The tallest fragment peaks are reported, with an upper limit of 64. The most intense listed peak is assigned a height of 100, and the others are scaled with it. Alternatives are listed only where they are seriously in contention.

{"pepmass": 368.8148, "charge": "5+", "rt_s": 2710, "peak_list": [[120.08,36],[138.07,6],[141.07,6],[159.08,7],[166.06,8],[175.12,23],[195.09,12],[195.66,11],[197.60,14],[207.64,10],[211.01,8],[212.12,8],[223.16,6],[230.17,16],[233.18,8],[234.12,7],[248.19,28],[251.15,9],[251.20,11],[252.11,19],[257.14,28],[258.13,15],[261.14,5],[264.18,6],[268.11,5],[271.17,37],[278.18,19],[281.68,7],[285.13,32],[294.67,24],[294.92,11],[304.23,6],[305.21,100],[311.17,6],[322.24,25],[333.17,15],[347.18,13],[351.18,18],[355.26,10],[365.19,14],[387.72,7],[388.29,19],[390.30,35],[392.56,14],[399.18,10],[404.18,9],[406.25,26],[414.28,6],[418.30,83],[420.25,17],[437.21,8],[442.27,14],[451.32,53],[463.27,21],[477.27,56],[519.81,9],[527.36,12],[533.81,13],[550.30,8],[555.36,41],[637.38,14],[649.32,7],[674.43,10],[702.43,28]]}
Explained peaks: Imm-F (120.08); b2++ (278.18); y2-H2O++ (281.68); intact tag (305.21); int(HNL) (365.19); y4++ (387.72); a1 (390.30); int(FHN) (399.18); b1 (418.30); b4++ (420.25); int(LHGE) (437.21); y1 (451.32); b5++ (477.27); a2 (527.36); b6++ (533.81); b2 (555.36); y3 (637.38); a3 (674.43); b3 (702.43)
Possible identities: {"[TMTpro]-IHFHNLHGEK[TMTpro]": "confident"}
Theoretical neutral mass: 1839.0401 Da
Intensity explained: 48%
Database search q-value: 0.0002
Observed mass: 1839.038 Da
Residues whose order the peaks leave open: G8-E9

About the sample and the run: Sample organism: Rattus norvegicus. Conditions of this sample: strain: Wistar (RjHan:WI), male; material: liver; fraction: 2. Protease for the digest: trypsin. The spectra come from Q Exactive HF, and fragmentation was by HCD.